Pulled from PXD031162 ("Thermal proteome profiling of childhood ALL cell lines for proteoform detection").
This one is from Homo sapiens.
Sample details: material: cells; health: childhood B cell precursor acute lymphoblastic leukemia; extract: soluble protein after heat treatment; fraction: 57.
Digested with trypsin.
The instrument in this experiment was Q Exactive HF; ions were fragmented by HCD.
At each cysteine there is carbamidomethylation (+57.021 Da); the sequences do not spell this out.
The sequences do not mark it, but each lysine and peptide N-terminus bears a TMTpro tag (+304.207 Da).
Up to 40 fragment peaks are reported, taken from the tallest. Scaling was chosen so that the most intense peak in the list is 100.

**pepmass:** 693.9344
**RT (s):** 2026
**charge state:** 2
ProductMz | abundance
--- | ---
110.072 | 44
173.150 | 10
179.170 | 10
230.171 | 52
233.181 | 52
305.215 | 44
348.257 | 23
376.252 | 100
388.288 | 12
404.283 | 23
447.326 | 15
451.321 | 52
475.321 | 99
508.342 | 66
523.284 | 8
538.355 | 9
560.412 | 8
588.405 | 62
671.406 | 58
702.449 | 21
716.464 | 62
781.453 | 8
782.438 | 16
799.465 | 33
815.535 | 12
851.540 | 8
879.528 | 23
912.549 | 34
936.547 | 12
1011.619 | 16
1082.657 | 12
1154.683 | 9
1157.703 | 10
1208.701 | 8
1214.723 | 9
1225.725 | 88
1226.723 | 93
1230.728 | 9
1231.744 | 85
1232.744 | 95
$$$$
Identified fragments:
451.321 y1
508.342 y2
671.406 y3
799.465 y4
912.549 y5
1011.619 y6
376.252 b1
475.321 b2
588.405 b3
716.464 b4
879.528 b5
936.547 b6
781.453 y4-H2O
782.438 y4-NH3
348.257 a1
447.326 a2
560.412 a3
305.215 whole tag
Hits:
  AVIQYGK (0.99)
PTMs: only the fixed ones
Molecular formula: C52[13C]14H109N11[15N]4O16
Share of listed intensity explained: 52%
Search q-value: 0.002
Protein match: Peptidyl-prolyl cis-trans isomerase FKBP5 (FKBP5, Q13451)
Taxon: Homo sapiens
Measured neutral mass: 1385.854 Da
Residues whose order the peaks leave open: none